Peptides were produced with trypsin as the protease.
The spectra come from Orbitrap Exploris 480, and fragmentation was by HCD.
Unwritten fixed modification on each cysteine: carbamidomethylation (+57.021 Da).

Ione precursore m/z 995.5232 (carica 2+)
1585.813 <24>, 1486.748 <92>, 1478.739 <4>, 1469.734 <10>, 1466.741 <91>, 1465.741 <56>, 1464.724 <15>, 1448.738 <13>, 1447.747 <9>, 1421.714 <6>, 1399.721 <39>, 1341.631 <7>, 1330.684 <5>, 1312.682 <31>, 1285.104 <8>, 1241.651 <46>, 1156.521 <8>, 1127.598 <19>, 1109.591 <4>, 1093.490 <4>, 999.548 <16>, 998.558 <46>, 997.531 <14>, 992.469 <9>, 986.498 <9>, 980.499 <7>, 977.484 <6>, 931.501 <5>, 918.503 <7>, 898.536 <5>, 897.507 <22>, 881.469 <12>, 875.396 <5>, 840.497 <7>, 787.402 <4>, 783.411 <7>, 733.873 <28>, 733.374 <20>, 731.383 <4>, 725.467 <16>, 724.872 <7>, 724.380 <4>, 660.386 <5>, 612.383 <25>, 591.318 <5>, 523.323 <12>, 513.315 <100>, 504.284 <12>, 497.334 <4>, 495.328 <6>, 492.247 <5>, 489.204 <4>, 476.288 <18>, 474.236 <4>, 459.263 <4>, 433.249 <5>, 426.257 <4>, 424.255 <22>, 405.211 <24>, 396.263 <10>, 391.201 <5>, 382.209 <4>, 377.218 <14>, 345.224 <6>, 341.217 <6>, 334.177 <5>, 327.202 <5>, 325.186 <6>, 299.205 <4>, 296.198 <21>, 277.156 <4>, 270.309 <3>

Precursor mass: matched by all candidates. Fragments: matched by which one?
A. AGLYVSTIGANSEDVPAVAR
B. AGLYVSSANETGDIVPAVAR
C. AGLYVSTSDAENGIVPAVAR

Best fit: B
A count of matched b and y ions gives 10 for A, 18 for B and 11 for C.

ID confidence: probable, 90%
Labelled peaks:
m/z 277.156: int(LY)
m/z 334.177: int(GLY)
m/z 345.224: y(3)
m/z 377.218: a(4)
m/z 405.211: b(4)
m/z 476.288: a(5)
m/z 504.284: b(5)
m/z 513.315: y(5)
m/z 591.318: b(6)
m/z 612.383: y(6)
m/z 725.467: y(7)
m/z 731.383: b(8)-H2O
m/z 840.497: y(8)
m/z 897.507: y(9)
m/z 931.501: y(18)++
m/z 986.498: precursor-H2O++
m/z 992.469: b(10)
m/z 998.558: y(10)
m/z 1109.591: y(11)-H2O
m/z 1127.598: y(11)
m/z 1241.651: y(12)
m/z 1312.682: y(13)
m/z 1399.721: y(14)
m/z 1469.734: y(15)-NH3
m/z 1486.748: y(15)
m/z 1585.813: y(16)